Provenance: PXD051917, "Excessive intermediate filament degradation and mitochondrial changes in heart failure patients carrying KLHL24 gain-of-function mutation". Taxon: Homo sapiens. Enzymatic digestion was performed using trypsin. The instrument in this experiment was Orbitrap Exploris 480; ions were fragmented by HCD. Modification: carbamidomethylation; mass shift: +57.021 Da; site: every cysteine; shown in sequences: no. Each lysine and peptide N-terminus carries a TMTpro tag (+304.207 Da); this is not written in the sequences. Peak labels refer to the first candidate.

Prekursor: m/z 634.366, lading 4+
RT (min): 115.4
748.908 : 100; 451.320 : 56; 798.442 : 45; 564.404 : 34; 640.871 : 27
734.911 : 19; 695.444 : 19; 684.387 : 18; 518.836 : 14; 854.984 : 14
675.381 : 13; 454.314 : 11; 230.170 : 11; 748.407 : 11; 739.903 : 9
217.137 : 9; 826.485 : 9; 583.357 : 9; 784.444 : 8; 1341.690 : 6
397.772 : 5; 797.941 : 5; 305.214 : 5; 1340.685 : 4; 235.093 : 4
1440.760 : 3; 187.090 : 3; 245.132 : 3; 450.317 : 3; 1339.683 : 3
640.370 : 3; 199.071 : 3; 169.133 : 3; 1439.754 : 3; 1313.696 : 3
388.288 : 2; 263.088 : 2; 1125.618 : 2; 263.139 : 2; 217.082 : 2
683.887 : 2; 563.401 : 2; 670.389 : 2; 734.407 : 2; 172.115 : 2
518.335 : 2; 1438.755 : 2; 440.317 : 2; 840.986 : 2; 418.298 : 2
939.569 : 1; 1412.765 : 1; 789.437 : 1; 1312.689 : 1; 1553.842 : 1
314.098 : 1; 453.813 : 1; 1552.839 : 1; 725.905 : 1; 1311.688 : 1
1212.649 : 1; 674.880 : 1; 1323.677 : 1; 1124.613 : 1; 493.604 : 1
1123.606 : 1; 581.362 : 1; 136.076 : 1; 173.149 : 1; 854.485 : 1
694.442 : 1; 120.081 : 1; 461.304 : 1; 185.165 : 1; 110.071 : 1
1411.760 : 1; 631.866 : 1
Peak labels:
mz,ion
451.320,y1 +K
564.404,y2 +I
695.444,y3 +M
826.485,y4 +M
939.569,y5 +L
397.772,b2++ +GK
454.314,b3++ +I
518.836,b4++ +E
583.357,b5++ +E
640.871,b6++ +D
684.387,b7++ +S
748.908,b8++ +E
798.442,b9++ +V
854.984,b10++ +L
631.866,b6-H2O++
675.381,b7-H2O++
739.903,b8-H2O++
789.437,b9-H2O++
199.071,int. SE-H2O
217.082,int. SE
217.137,int. LM-CO
235.093,int. MM-CO
245.132,int. LM
263.088,int. MM
305.214,intact tag
Top candidate: GKIEEDSEVLMMIK
Confidence: 99%
Mods: only the fixed ones
Bonds covered: 12 of 13
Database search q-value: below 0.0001
Protein's organism: Homo sapiens
Neutral mass: 2533.435 Da
Residues whose order the peaks leave open: G1-K2